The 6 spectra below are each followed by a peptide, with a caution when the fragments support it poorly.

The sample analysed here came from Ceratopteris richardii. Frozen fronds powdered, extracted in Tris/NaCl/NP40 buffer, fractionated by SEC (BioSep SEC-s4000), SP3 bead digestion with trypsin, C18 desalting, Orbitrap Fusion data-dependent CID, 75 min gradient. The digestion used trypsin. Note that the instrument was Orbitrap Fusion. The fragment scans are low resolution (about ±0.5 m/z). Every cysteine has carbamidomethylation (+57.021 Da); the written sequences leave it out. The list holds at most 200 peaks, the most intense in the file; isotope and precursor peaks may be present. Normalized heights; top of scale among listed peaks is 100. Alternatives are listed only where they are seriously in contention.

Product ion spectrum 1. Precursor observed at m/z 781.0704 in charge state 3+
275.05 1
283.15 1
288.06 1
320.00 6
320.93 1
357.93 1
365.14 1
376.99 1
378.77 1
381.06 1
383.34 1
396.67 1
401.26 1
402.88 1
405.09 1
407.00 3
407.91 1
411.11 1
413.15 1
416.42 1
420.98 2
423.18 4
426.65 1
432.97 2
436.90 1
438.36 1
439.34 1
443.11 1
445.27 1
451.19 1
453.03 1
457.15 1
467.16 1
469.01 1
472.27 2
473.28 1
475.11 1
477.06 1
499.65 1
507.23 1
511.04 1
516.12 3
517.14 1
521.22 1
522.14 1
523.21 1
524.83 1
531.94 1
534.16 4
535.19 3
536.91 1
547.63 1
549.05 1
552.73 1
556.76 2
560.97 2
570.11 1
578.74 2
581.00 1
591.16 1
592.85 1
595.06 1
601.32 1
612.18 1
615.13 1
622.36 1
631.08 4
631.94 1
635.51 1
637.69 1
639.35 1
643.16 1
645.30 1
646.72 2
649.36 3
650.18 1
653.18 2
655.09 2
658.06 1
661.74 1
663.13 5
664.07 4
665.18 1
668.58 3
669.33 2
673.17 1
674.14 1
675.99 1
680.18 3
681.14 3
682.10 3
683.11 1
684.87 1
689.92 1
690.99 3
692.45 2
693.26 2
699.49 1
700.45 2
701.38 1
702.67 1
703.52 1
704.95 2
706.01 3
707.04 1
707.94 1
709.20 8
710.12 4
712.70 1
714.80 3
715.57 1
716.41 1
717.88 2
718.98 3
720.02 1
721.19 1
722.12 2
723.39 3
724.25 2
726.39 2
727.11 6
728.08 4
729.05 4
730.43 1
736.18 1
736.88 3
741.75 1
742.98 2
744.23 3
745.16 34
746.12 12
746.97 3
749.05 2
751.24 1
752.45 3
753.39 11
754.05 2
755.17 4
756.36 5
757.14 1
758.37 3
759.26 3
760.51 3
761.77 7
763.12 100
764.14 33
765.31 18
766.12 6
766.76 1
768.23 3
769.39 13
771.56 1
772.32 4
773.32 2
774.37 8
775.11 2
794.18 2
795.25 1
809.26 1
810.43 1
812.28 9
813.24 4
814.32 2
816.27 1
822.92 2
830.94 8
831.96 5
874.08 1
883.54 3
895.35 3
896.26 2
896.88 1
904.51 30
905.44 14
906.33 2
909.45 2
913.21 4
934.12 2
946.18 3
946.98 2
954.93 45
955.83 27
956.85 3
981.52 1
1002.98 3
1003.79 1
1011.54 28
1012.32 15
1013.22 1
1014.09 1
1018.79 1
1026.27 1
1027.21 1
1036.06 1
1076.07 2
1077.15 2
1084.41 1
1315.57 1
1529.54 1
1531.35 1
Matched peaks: none
Suggested sequence: no peptide assigned

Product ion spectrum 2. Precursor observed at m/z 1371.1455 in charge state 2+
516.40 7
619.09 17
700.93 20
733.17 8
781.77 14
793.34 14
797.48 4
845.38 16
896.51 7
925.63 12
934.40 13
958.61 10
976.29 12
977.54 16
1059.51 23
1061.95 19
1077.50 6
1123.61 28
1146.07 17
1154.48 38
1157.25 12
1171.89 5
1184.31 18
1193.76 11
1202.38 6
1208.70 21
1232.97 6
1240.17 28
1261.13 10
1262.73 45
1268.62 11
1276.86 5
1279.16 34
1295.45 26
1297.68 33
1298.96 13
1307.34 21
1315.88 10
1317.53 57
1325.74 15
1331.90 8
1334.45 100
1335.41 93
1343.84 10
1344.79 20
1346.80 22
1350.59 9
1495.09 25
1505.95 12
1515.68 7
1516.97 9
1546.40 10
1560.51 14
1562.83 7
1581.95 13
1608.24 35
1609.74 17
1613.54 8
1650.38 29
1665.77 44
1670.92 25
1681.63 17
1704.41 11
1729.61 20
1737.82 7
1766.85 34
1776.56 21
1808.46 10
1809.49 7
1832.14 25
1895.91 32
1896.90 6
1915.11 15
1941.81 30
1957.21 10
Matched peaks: 619.09 = y(5) | 733.17 = y(6) +N | 976.29 = y(8) +WG | 1077.50 = y(9) +T | 1208.70 = y(10) +M | 1895.91 = y(17) | 845.38 = b(8) | 1059.51 = y(9)-H2O | 1562.83 = y(14)-H2O | 1276.86 = y(23)-H2O++ | 1515.68 = b(15)-NH3 | 1896.90 = y(17) 13C
Suggested sequence: LGDSDLMISEVTLGTMTWGNQNTEK as its M+1 isotope
Assignment confidence: 0.80

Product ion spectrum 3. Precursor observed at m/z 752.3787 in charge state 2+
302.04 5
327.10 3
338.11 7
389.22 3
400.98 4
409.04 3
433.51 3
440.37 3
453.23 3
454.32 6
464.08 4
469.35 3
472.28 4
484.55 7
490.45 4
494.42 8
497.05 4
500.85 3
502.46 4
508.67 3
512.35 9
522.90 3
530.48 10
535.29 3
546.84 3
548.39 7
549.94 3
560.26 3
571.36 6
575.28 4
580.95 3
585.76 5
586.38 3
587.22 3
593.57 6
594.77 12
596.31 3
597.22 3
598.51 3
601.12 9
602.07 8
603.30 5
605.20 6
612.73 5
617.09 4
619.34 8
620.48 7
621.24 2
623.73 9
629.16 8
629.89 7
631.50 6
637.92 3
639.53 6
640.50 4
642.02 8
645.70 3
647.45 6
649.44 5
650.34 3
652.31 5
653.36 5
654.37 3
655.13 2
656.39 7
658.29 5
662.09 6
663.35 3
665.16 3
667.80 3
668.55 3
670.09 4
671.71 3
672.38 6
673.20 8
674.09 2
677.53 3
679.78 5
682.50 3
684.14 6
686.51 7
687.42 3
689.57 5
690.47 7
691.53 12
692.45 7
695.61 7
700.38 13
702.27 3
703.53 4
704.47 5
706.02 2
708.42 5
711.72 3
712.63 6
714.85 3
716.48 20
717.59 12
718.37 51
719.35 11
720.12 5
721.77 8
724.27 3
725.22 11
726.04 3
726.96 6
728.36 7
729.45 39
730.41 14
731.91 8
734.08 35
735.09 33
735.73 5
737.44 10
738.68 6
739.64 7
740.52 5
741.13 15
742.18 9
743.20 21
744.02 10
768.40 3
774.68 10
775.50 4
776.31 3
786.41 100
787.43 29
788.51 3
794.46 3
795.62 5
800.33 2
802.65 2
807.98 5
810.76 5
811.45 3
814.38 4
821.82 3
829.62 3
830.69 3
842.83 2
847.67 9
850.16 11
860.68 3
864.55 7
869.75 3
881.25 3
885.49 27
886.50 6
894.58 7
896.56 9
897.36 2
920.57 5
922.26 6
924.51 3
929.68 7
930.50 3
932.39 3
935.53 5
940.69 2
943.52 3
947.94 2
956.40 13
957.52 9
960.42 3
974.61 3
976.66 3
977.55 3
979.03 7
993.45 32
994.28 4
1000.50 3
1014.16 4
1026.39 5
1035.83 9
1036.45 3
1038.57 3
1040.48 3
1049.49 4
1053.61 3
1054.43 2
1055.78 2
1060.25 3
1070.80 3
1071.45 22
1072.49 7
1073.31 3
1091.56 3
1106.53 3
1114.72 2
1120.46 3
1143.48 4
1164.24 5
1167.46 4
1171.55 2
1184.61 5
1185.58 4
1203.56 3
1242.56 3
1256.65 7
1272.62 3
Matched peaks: 729.45 = y(6) | 786.41 = y(7) +G | 885.49 = y(8) +V | 956.40 = y(9) +A | 1071.45 = y(10) +D | 1184.61 = y(11) +L | 619.34 = b(6) | 718.37 = b(7) +V | 601.12 = b(6)-H2O | 700.38 = b(7)-H2O | 743.20 = prec-H2O++ | 719.35 = b(7) 13C | 730.41 = y(6) 13C | 787.43 = y(7) 13C | 886.50 = y(8) 13C | 957.52 = y(9) 13C | 1072.49 = y(10) 13C | 1185.58 = y(11) 13C
Suggested sequence: FTALDAVGPYEALH
Assignment confidence: 0.99
Precursor error: +1.5 ppm
Intensity explained: 29%

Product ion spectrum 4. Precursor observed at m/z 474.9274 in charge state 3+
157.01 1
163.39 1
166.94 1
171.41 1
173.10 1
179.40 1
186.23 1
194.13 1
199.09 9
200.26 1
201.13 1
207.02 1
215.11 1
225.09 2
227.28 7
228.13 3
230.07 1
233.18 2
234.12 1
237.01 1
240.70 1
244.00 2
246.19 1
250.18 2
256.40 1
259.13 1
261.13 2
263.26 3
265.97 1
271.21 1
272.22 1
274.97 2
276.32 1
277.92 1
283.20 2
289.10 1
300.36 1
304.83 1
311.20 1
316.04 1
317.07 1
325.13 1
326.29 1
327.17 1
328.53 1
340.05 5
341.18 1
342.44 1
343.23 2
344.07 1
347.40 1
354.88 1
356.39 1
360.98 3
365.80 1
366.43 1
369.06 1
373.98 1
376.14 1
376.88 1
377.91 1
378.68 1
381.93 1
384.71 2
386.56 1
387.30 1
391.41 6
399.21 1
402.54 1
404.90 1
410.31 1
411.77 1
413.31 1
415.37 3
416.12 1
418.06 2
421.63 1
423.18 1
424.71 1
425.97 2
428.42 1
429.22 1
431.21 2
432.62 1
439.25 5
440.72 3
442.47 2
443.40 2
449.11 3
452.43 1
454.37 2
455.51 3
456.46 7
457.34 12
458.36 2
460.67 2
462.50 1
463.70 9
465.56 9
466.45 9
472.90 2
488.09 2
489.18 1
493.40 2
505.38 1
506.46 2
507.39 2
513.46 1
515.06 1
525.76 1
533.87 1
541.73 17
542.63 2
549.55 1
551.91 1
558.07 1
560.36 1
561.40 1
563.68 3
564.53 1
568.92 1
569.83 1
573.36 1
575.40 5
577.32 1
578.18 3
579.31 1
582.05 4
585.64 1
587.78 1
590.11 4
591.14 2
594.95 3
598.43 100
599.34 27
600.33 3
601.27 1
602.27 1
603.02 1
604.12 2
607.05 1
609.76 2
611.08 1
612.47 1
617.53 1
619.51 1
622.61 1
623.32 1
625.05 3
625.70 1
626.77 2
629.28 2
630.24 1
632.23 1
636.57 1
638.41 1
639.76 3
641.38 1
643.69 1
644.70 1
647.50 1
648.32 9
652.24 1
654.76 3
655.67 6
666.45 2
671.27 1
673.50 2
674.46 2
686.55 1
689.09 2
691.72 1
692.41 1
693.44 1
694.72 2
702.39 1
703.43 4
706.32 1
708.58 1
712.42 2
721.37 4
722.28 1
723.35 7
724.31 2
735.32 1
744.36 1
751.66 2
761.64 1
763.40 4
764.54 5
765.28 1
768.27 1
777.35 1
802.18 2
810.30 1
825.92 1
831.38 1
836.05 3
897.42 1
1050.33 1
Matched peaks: 391.41 = y(7)++ | 541.73 = y(10)++ +GED | 598.43 = y(11)++ +L | 654.76 = y(12)++ +I | 227.28 = b(2) +LI | 199.09 = a(2)
Suggested sequence: LILGEDSPAIHEK as its M+1 isotope
Assignment confidence: 0.99
Intensity explained: 29%
Species: Ceratopteris richardii

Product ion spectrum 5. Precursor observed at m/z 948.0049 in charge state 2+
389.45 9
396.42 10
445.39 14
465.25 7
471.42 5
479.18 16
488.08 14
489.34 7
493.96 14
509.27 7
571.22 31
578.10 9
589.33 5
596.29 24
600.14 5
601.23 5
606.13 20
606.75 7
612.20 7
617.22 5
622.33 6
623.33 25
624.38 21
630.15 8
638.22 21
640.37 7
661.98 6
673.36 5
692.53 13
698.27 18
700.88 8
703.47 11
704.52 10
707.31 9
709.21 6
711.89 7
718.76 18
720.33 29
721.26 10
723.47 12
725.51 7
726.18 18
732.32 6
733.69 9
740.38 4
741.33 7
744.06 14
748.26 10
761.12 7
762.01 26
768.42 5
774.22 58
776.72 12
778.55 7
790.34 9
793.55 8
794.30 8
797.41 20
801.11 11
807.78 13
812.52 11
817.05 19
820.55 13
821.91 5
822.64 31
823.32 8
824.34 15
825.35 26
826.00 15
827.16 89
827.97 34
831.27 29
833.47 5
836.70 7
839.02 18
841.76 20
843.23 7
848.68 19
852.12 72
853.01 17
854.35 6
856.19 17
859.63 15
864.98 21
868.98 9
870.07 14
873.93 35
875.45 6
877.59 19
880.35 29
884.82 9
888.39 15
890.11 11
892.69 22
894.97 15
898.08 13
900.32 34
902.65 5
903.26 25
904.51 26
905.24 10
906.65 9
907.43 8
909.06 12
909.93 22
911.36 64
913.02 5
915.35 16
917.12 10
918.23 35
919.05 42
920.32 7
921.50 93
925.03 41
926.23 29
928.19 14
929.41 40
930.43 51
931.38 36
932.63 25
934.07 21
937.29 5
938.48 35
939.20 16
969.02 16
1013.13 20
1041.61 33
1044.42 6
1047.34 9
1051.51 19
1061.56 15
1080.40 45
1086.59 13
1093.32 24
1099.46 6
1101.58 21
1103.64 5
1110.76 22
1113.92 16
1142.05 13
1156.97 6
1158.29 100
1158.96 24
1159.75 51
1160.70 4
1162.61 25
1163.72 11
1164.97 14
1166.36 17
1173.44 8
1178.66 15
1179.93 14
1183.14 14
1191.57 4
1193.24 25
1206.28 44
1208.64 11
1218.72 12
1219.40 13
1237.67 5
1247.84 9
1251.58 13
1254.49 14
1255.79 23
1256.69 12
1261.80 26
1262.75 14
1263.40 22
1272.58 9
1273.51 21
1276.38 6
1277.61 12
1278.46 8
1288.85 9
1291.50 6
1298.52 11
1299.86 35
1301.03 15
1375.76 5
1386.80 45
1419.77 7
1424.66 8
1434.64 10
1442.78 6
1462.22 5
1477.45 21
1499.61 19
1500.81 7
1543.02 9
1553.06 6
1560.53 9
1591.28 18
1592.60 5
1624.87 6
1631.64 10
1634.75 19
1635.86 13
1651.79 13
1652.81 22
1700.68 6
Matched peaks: 471.42 = y(5) | 1061.56 = y(11) | 1158.29 = y(12) +P | 1272.58 = y(13) +N | 1386.80 = y(14) +N | 1499.61 = y(15) +I | 396.42 = b(4) | 509.27 = b(5) +I | 623.33 = b(6) +N | 1162.61 = b(12) | 1261.80 = b(13) +V | 1424.66 = b(14) +Y | 1651.79 = b(17) +AGV | 720.33 = b(7)-NH3 | 930.43 = b(10)-H2O or y(9)-NH3 | 939.20 = prec-H2O++ | 721.26 = b(7)-NH3 13C | 1163.72 = b(12) 13C | 1262.75 = b(13) 13C | 1500.81 = y(15) 13C
Suggested sequence: PGQIINNPGGVDVYAGVPK
Assignment confidence: 0.99
Precursor error: +0.2 ppm
Intensity explained: 13%
Species: Ceratopteris richardii

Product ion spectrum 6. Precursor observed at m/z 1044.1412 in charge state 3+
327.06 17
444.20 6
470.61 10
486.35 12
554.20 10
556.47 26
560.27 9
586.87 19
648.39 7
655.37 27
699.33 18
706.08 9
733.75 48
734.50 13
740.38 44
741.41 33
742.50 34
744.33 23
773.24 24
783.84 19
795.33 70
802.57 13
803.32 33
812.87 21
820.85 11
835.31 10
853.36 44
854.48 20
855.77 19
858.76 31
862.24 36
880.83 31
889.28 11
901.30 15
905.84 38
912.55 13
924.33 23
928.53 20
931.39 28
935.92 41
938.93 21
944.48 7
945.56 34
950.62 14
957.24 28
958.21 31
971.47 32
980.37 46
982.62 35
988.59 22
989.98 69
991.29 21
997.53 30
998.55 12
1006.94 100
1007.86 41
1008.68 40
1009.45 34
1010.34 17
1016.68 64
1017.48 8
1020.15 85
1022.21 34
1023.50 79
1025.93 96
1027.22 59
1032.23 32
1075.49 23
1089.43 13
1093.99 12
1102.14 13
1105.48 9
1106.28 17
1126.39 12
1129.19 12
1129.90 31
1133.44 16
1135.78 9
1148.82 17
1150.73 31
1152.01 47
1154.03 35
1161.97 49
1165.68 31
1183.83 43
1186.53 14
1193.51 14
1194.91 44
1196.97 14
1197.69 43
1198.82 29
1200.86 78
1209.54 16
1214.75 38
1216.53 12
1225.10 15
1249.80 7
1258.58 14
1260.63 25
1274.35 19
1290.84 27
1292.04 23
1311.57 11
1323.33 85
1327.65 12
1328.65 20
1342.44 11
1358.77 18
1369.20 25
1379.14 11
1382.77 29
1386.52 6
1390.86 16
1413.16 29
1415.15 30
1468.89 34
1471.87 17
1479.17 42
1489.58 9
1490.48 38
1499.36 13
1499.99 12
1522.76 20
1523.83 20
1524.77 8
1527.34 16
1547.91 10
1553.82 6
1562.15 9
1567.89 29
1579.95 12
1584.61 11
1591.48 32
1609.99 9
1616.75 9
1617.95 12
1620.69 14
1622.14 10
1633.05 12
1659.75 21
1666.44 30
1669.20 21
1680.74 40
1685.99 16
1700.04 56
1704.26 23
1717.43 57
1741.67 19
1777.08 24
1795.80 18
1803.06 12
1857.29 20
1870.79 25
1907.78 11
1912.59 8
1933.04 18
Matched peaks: 740.38 = y(6) | 853.36 = y(7) +L | 982.62 = y(8) +E | 1032.23 = y(17)++ | 1386.52 = y(23)++ | 1415.15 = y(24)++ +G | 773.24 = b(8) | 1489.58 = b(13) | 795.33 = b(14)++ +V | 858.76 = b(15)++ +Q | 1023.50 = b(18)++ +SEL | 1194.91 = b(21)++ +TEL | 444.20 = a(5) | 854.48 = y(7) 13C
Suggested sequence: ALDGDSDVYECTYVQSELTELPYFASR as its M+2 isotope
Assignment confidence: 0.90
Intensity explained: 12%
Species: Ceratopteris richardii